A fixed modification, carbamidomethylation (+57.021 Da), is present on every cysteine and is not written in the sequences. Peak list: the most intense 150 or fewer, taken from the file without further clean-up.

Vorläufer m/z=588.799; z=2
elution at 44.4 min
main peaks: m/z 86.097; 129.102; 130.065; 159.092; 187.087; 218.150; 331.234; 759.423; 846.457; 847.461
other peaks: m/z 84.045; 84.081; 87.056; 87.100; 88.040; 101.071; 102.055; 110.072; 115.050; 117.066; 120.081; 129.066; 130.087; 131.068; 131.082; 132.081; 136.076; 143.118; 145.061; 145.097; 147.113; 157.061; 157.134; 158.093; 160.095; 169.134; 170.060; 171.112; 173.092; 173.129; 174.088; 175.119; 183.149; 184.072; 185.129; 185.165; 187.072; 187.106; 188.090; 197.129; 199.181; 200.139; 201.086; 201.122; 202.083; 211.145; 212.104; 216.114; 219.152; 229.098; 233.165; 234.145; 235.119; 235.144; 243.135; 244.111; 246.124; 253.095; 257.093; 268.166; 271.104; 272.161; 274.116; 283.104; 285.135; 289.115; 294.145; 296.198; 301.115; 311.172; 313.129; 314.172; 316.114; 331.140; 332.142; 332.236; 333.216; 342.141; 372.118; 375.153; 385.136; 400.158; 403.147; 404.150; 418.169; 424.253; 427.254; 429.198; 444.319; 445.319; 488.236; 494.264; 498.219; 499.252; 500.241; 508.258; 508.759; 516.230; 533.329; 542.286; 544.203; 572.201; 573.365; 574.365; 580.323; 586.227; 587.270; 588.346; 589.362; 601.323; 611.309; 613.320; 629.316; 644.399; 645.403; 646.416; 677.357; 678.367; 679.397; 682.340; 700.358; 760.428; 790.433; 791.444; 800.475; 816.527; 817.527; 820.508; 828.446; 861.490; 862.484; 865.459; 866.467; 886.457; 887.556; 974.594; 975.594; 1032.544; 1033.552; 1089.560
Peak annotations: y1 = 147.113 | y2 = 218.150 | y3 = 331.234 | y4 = 444.319 | y5 = 573.365 | y6 = 644.399 | y7 = 759.423 | y8 = 846.457 | y9 = 1032.544 | y10 = 1089.560 | b2 = 145.061 | b3 = 331.140 | b4 = 418.169 | y1-H2O = 129.102 | y1-NH3 = 130.087 | y2-H2O = 200.139 | y2-NH3 = 201.122 | y8-H2O = 828.446 | y9-NH3++ = 508.258 | b3-H2O = 313.129 | b4-H2O = 400.158 | b6-H2O = 586.227 | a2 = 117.066 | internal LA-CO = 157.134 | internal AE-CO = 173.092 | internal LA = 185.129 | internal DA = 187.072 | internal AE = 201.086 | internal GW-CO = 216.114 | internal EI = 243.135 | internal GW = 244.111 | internal AEI = 314.172 | internal DAE = 316.114 | internal SDAE = 403.147 | internal AEIL = 427.254 | internal DAEI = 429.198 | immonium E-H2O = 84.045 | immonium K-NH3 = 84.081 | immonium L/I = 86.097 | immonium D = 88.040 | immonium E = 102.055 | immonium W = 159.092 | immonium L/I isotope = 87.100 | immonium W isotope = 160.095 | y2 isotope = 219.152 | b3 isotope = 332.142 | y3 isotope = 332.236 | internal SDAE isotope = 404.150 | y4 isotope = 445.319 | y9-NH3++ isotope = 508.759 | y5 isotope = 574.365 | y6 isotope = 645.403 | y7 isotope = 760.428 | y8 isotope = 847.461 | y9 isotope = 1033.552
Proposed sequence: SGWSDAEILAK [99%]
Modified residues: none; Formula: C52H81N13O18; Explained intensity: 64%; Cleavages seen: 10 of 10; From protein: Adenosine kinase (adoK, Q0RFH7); Measured neutral mass: 1175.583 Da; Residues whose order the peaks leave open: none

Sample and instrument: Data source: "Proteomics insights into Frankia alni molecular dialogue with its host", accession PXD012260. Organism(s): Frankia alni ACN14a. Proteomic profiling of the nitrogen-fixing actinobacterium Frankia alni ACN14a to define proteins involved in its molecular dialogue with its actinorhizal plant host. Sample conditions: strain: ACN14a. Digestion enzyme: trypsin. For these measurements the instrument was Q Exactive.